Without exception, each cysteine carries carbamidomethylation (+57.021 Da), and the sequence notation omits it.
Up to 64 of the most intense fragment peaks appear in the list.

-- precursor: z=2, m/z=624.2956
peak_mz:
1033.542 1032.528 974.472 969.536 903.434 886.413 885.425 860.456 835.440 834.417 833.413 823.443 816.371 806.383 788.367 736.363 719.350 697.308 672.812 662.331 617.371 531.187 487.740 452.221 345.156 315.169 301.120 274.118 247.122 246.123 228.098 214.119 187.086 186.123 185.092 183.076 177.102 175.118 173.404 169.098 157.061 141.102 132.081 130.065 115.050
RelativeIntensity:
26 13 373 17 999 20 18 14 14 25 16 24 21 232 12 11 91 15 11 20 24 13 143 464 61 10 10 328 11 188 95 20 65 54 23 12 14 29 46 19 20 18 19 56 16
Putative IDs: {"SWAPSGCEVVR": "firm, 99%"}
PTMs: only the fixed ones
Chemical formula: C53H82N16O17S
Error: +0.2 ppm
Explained intensity: 82%
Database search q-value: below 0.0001
Protein match: Pyrroline-5-carboxylate reductase (proC, A0A0D8FWI9)
Protein's organism: Ferrimicrobium acidiphilum
Precursor neutral mass: 1246.577 Da
Annotated peaks: {"903.434": "y8", "452.221": "y8^2", "974.472": "y9", "274.118": "b2", "806.383": "y7", "246.123": "a2", "487.740": "y9^2", "719.350": "y6", "345.156": "b3", "175.118": "y1", "185.092": "int PS", "886.413": "y8-NH3", "662.331": "y5", "169.098": "int AP", "885.425": "y8-H2O", "141.102": "int AP-CO", "531.187": "int PSGCE", "788.367": "y7-H2O"}

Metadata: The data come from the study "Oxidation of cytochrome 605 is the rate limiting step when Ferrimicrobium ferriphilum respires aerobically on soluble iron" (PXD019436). The sample is from Ferrimicrobium acidiphilum DSM 19497. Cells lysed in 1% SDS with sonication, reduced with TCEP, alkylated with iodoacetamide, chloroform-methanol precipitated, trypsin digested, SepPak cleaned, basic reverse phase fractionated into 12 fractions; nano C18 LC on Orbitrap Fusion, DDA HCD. Recorded for this sample: strain: DSM 19497; material: cells. The proteins were cleaved with trypsin. The mass spectrometer used was Orbitrap Fusion, with HCD as the fragmentation method.